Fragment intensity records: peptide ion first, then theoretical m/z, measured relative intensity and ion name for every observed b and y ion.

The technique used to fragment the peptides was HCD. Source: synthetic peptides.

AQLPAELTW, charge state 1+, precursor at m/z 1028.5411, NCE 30
716.361 ... 1000 <y(6)>
200.103 ... 750 <b(2)>
610.320 ... 650 <b(6)>
313.187 ... 480 <b(3)>
723.404 ... 270 <b(7)>
829.445 ... 210 <y(7)>
306.145 ... 200 <y(2)>
481.277 ... 130 <b(5)>
824.451 ... 130 <b(8)>
205.097 ... 80 <y(1)>
410.240 ... 70 <b(4)>
419.229 ... 50 <y(3)>
548.271 ... 50 <y(4)>

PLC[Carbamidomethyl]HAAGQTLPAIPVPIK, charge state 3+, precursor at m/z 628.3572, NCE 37
357.250 ... 1000 <y(3)>
553.371 ... 640 <y(5)>
834.545 ... 560 <y(8)>
418.198 ... 260 <b(8)++>
211.144 ... 240 <b(2)>
650.308 ... 210 <b(6)>
579.271 ... 180 <b(5)>
835.388 ... 180 <b(8)>
147.113 ... 170 <y(1)>
707.329 ... 160 <b(7)>
936.436 ... 140 <b(9)>
508.234 ... 130 <b(4)>
468.721 ... 110 <b(9)++>
666.455 ... 110 <y(6)>
290.139 ... 100 <b(5)++>
417.776 ... 100 <y(8)++>
371.175 ... 90 <b(3)>
325.658 ... 70 <b(6)++>
737.492 ... 70 <y(7)>
260.197 ... 30 <y(2)>
354.168 ... 30 <b(7)++>
456.318 ... 30 <y(4)>
277.189 ... 20 <y(5)++>

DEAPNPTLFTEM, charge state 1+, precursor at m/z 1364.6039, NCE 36
838.401 ... 1000 <y(7)>
316.114 ... 615 <b(3)>
245.077 ... 577 <b(2)>
527.210 ... 461 <b(5)>
413.167 ... 231 <b(4)>
725.310 ... 231 <b(7)>
279.101 ... 192 <y(2)>
380.149 ... 192 <y(3)>
1049.497 ... 192 <y(9)>
640.301 ... 115 <y(5)>
985.463 ... 115 <b(9)>
624.262 ... 77 <b(6)>

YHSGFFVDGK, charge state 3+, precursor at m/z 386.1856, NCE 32
204.134 ... 1000 <y(2)>
319.161 ... 790 <y(3)>
301.130 ... 560 <b(2)>
418.230 ... 500 <y(4)>
592.251 ... 310 <b(5)>
147.113 ... 220 <y(1)>
445.183 ... 140 <b(4)>
565.298 ... 130 <y(5)>
388.162 ... 90 <b(3)>
739.320 ... 80 <b(6)>
209.618 ... 30 <y(4)++>

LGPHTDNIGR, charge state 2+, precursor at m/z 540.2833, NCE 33
455.230 ... 1000 <y(8)++>
483.741 ... 870 <y(9)++>
675.342 ... 640 <y(6)>
406.704 ... 480 <y(7)++>
812.401 ... 290 <y(7)>
459.267 ... 190 <y(4)>
574.294 ... 180 <y(5)>
966.475 ... 90 <y(9)>
175.119 ... 80 <y(1)>
405.224 ... 80 <b(4)>
909.454 ... 60 <y(8)>
232.140 ... 50 <y(2)>
735.342 ... 40 <b(7)>
171.113 ... 30 <b(2)>
621.299 ... 30 <b(6)>
848.426 ... 30 <b(8)>
268.166 ... 20 <b(3)>
345.224 ... 20 <y(3)>
506.272 ... 20 <b(5)>
905.448 ... 20 <b(9)>

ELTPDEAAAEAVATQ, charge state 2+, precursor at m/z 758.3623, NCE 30
147.076 ... 1000 <y(1)>
248.124 ... 770 <y(2)>
319.161 ... 200 <y(3)>
243.134 ... 190 <b(2)>
1098.495 ... 140 <b(11)>
344.182 ... 90 <b(3)>
1027.458 ... 90 <b(10)>
756.341 ... 80 <b(7)>
827.378 ... 70 <b(8)>
898.415 ... 70 <b(9)>
418.230 ... 30 <y(4)>
489.267 ... 30 <y(5)>
1197.563 ... 30 <b(12)>
1268.600 ... 20 <b(13)>
1172.543 ... 10 <y(12)>

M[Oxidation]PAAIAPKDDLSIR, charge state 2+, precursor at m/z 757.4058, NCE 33
943.521 ... 1000 <y(8)>
1014.558 ... 950 <y(9)>
1127.642 ... 500 <y(10)>
245.095 ... 420 <b(2)>
1198.679 ... 420 <y(11)>
387.170 ... 350 <b(4)>
316.133 ... 330 <b(3)>
175.119 ... 290 <y(1)>
488.319 ... 250 <y(4)>
500.254 ... 200 <b(5)>
472.264 ... 190 <y(8)++>
1269.716 ... 160 <y(12)>
603.346 ... 140 <y(5)>
571.291 ... 130 <b(6)>
683.888 ... 120 <y(13)++>
635.362 ... 110 <y(12)++>
718.373 ... 100 <y(6)>
507.783 ... 90 <y(9)++>
599.843 ... 90 <y(11)++>

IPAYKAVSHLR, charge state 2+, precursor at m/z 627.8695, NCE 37
682.399 ... 1000 <y(6)>
571.327 ... 640 <y(10)++>
810.494 ... 620 <y(7)>
1044.595 ... 480 <y(9)>
175.119 ... 450 <y(1)>
973.558 ... 370 <y(8)>
611.362 ... 310 <y(5)>
512.294 ... 250 <y(4)>
487.283 ... 220 <y(8)++>
211.144 ... 190 <b(2)>
282.181 ... 160 <b(3)>
1141.648 ... 150 <y(10)>
522.801 ... 120 <y(9)++>
405.751 ... 100 <y(7)++>
425.262 ... 80 <y(3)>
288.203 ... 60 <y(2)>
445.245 ... 40 <b(4)>
967.536 ... 30 <b(9)>

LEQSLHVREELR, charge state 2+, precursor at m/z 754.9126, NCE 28
288.203 ... 1000 <y(2)>
633.849 ... 830 <y(10)++>
1221.622 ... 690 <b(10)>
175.119 ... 290 <y(1)>
1334.706 ... 170 <b(11)>
417.246 ... 150 <y(3)>
1092.580 ... 120 <b(9)>
708.367 ... 70 <b(6)>
546.288 ... 50 <y(4)>
698.371 ... 50 <y(11)++>
243.134 ... 40 <b(2)>
526.304 ... 40 <y(8)++>
667.857 ... 40 <b(11)++>
807.436 ... 40 <b(7)>
963.537 ... 40 <b(8)>
469.762 ... 30 <y(7)++>
569.820 ... 30 <y(9)++>
611.315 ... 30 <b(10)++>
938.517 ... 30 <y(7)>

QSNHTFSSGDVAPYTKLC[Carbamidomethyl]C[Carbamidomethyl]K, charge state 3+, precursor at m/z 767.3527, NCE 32
1069.517 ... 1000 <y(8)>
535.262 ... 750 <y(8)++>
531.218 ... 390 <b(10)++>
1061.428 ... 340 <b(10)>
809.401 ... 280 <y(6)>
1140.554 ... 190 <y(9)>
972.464 ... 180 <y(7)>
570.781 ... 170 <y(9)++>
467.174 ... 160 <y(3)>
1231.534 ... 160 <b(12)>
580.258 ... 150 <y(4)>
708.353 ... 130 <y(5)>
147.113 ... 110 <y(1)>
1160.497 ... 90 <b(11)>
307.143 ... 70 <y(2)>
580.752 ... 50 <b(11)++>
715.316 ... 50 <b(6)>
405.204 ... 40 <y(6)++>
486.736 ... 40 <y(7)++>
620.315 ... 40 <y(10)++>
664.797 ... 30 <b(13)++>

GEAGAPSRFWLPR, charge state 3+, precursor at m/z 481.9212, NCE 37
629.346 ... 1000 <y(11)++>
529.798 ... 680 <y(8)++>
593.828 ... 650 <y(10)++>
187.071 ... 560 <b(2)>
272.172 ... 200 <y(2)>
175.119 ... 180 <y(1)>
718.404 ... 150 <y(5)>
565.317 ... 130 <y(9)++>
571.335 ... 100 <y(4)>
481.272 ... 90 <y(7)++>
385.256 ... 80 <y(3)>
258.108 ... 50 <b(3)>
437.756 ... 20 <y(6)++>
315.130 ... 10 <b(4)>

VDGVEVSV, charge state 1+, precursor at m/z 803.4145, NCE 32
272.124 ... 1000 <b(3)>
500.235 ... 720 <b(5)>
371.193 ... 310 <b(4)>
205.118 ... 270 <y(2)>
215.103 ... 170 <b(2)>
599.304 ... 110 <b(6)>
304.187 ... 50 <y(3)>
433.229 ... 40 <y(4)>
118.086 ... 20 <y(1)>
686.336 ... 20 <b(7)>

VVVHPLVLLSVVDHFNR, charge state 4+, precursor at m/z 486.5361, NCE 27
754.933 ... 1000 <y(13)++>
487.246 ... 630 <y(8)++>
543.788 ... 400 <y(9)++>
615.356 ... 390 <y(16)+++>
549.311 ... 270 <y(14)+++>
744.477 ... 270 <b(7)>
787.385 ... 220 <y(6)>
199.144 ... 200 <b(2)>
600.330 ... 200 <y(10)++>
688.316 ... 200 <y(5)>
582.333 ... 190 <y(15)+++>
973.485 ... 170 <y(8)>
394.196 ... 160 <y(6)++>
573.289 ... 160 <y(4)>
645.408 ... 150 <b(6)>
649.864 ... 140 <y(11)++>
857.561 ... 140 <b(8)>
443.730 ... 120 <y(7)++>
503.624 ... 110 <y(13)+++>
435.271 ... 90 <b(4)>
287.148 ... 70 <y(4)++>
436.230 ... 70 <y(3)>
323.208 ... 60 <b(6)++>
886.453 ... 60 <y(7)>
1086.569 ... 60 <y(9)>
344.662 ... 50 <y(5)++>
706.406 ... 40 <y(12)++>
289.162 ... 30 <y(2)>
372.742 ... 30 <b(7)++>
823.462 ... 30 <y(14)++>
1199.653 ... 30 <y(10)>
175.119 ... 20 <y(1)>
362.861 ... 20 <y(9)+++>
429.284 ... 20 <b(8)++>
1298.722 ... 20 <y(11)>
532.324 ... 10 <b(5)>